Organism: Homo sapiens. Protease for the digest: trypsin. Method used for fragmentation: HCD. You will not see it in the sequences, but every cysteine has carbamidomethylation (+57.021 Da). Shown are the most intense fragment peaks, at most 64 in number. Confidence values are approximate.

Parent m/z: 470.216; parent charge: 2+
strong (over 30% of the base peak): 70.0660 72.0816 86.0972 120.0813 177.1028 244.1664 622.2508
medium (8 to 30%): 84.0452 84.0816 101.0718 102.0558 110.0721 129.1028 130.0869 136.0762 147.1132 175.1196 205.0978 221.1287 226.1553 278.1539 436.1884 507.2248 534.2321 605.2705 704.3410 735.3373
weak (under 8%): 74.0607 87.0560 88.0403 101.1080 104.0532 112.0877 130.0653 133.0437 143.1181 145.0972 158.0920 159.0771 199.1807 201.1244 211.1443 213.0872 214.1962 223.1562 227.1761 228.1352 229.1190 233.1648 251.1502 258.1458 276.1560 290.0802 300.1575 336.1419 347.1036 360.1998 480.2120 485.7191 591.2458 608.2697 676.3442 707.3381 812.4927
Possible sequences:
  GFLDACEK 99%
PTMs: only the fixed ones
Calculated monoisotopic mass: 938.4168 Da
Matched intensity: 58%
Backbone bonds with an ion: 6 of 7
Protein: Elongation factor G, mitochondrial (GFM1, Q96RP9)
Residues: 589-596
Species: Homo sapiens
Observed mass: 938.417 Da
Order not fixed by the main ion series: G1-F2
Fragment ions: imm. E-H2O 84.05, imm. K-NH3 84.08, imm. L/I 86.10, imm. D 88.04, imm. K 101.11, imm. E 102.06, imm. F 120.08, y1-H2O 129.10, y1-NH3 130.09, imm. C(cam) 133.04, y1 147.11, a2 177.10, int LD-CO 201.12, b2 205.10, int LD 229.12, y2-H2O 258.15, y2 276.16, int CE 290.08, int LDA 300.16, int DAC 347.10, y3 436.19, y4 507.22, y5 622.25, y6 735.34
Probably mixed in: RFDDAVVQSDMK/3 at m/z 470.89, with y2 278.15, y4 480.21, b4 534.23, b5 605.27, y5 608.27, b6 704.34, y6 707.34